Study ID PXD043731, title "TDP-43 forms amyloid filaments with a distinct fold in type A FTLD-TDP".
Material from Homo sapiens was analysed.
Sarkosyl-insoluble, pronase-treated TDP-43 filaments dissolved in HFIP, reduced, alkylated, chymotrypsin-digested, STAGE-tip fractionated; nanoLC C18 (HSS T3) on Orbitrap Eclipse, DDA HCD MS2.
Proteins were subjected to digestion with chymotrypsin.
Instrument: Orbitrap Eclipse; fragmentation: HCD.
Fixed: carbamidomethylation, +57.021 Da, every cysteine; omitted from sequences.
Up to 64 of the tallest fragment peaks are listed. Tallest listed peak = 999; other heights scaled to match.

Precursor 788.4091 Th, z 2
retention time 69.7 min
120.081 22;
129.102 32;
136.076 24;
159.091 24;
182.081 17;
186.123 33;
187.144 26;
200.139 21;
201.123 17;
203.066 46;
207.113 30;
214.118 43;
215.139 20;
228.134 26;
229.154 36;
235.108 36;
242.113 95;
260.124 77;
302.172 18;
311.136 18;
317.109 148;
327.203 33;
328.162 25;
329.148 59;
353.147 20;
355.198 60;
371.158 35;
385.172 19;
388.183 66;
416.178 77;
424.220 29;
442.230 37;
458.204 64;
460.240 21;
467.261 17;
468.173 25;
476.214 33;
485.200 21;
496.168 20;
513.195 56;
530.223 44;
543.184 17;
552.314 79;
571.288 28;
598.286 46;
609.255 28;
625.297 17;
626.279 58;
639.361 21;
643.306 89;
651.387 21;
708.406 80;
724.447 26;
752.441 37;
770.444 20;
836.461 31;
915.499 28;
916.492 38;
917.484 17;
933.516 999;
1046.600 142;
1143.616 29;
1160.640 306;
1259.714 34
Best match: SDNVNLPQGVRTIY
Reliability: 99%
Next best: none found
Formula: C68H110N20O23
Mass error: -1.0 ppm
Share of listed intensity explained: 73%
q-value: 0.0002
Measured neutral mass: 1574.804 Da
Peak identities: Y immonium (136.08), y1 (182.08), internal NV-CO (186.12), internal TI-CO (187.14), internal NL-CO (200.14), b2 (203.07), internal NV (214.12), internal TI (215.14), internal NL (228.13), b3 (317.11), internal VNL (327.20), internal NVN (328.16), internal DNV (329.15), a4 (388.18), b4 (416.18), y8²⁺ (467.26), b5-NH3 (513.20), b5 (530.22), y4 (552.31), b6-H2O (625.30), b6-NH3 (626.28), internal PQGVRT (639.36), b6 (643.31), y5 (651.39), y6 (708.41), y7 (836.46), y8-H2O (915.50), y8-NH3 (916.49), y8 (933.52), y9 (1046.60), y10-NH3 (1143.62), y10 (1160.64), y11 (1259.71)